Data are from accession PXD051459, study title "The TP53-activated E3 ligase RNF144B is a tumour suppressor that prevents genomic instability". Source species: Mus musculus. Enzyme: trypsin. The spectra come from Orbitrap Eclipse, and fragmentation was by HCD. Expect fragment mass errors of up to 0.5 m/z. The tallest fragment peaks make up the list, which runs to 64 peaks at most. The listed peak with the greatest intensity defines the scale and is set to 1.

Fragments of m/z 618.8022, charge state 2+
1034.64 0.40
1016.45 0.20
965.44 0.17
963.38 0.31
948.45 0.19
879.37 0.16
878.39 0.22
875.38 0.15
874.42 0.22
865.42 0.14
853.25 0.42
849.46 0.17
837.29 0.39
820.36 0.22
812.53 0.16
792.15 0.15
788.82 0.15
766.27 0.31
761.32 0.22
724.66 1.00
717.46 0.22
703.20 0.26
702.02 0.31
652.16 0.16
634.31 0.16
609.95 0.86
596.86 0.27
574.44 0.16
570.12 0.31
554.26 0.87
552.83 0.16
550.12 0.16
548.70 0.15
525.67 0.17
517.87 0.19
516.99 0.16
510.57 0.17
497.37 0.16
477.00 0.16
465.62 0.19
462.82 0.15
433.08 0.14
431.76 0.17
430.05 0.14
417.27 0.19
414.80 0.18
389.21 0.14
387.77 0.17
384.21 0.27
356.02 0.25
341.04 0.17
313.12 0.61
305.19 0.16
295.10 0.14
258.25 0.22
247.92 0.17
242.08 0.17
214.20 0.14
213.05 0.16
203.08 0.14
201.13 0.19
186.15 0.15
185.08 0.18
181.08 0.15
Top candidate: (pyro)-QSNAEGIHLER, 99%
Mods: cyclisation to pyroglutamate on the N-terminus; Formula: C51H81N17O19; Monoisotopic mass: 1235.5895 Da; Source protein: FRY like transcription coactivator (Fryl, F8VQ05); Protein's organism: Mus musculus; Precursor neutral mass: 1235.590 Da
Identified fragments: 181.08 (b2-H2O+) | 295.10 (b3-H2O+) | 313.12 (b3+) | 384.21 (b4+) | 417.27 (y3+) | 462.82 (y8++) | 554.26 (y4+) | 570.12 (b6+) | 609.95 (precursor-H2O++) | 724.66 (y6+) | 820.36 (b8+) | 853.25 (y7+)